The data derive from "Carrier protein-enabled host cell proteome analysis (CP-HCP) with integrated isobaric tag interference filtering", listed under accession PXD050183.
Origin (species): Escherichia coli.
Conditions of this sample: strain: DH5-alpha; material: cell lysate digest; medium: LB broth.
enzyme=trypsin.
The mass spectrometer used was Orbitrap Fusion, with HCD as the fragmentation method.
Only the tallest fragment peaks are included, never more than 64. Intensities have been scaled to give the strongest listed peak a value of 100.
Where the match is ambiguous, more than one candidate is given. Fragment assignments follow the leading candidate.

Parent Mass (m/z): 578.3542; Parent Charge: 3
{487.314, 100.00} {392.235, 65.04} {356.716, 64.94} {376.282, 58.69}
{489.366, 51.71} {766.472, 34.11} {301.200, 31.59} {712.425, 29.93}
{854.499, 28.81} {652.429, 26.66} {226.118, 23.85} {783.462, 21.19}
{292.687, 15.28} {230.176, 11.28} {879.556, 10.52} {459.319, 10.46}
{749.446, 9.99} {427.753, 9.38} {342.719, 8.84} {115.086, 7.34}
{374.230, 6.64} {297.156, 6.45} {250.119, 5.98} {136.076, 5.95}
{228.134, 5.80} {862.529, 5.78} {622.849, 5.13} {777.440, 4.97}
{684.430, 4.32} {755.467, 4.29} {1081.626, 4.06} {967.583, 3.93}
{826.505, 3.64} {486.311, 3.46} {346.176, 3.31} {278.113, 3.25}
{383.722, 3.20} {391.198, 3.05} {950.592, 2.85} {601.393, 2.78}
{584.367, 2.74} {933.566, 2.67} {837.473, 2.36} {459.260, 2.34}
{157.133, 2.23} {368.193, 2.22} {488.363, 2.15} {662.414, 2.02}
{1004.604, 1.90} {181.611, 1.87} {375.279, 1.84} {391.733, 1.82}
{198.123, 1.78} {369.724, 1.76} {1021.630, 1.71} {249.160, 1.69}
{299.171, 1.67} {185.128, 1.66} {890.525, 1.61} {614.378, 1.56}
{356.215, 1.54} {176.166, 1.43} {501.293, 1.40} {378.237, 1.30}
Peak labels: [(136.076, "imm Y"), (157.133, "int AL-28"), (185.128, "int AL"), (198.123, "int PQ-28"), (226.118, "int PQ"), (228.134, "int LN"), (250.119, "int NY-28"), (278.113, "int NY"), (297.156, "int PQA"), (299.171, "int ALN"), (356.215, "b2-18"), (368.193, "int PQAA"), (374.230, "b2"), (376.282, "y1"), (391.198, "int LNY"), (459.319, "a3"), (487.314, "b3"), (489.366, "y2"), (584.367, "b4"), (652.429, "y3"), (684.430, "a5"), (712.425, "b5"), (749.446, "y4-17"), (755.467, "a6"), (766.472, "y4"), (783.462, "b6"), (826.505, "a7"), (837.473, "b7-17"), (854.499, "b7"), (862.529, "y5-17"), (879.556, "y5"), (933.566, "y6-17"), (950.592, "y6"), (967.583, "b8"), (1004.604, "y7-17"), (1021.630, "y7"), (1081.626, "b9")]
Peptide: (tmt)-SGLPQAALNYIK(tmt), 99%
PTMs: a TMT 6/10/11-plex tag on the N-terminus and a TMT 6/10/11-plex tag on K12
Molecular formula: C74[13C]8H135N17[15N]2O21
Precursor error: +6.8 ppm
Matched intensity: 66%
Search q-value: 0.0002
Species: Escherichia coli
Precursor neutral mass: 1732.041 Da
Order taken from the database: S1-G2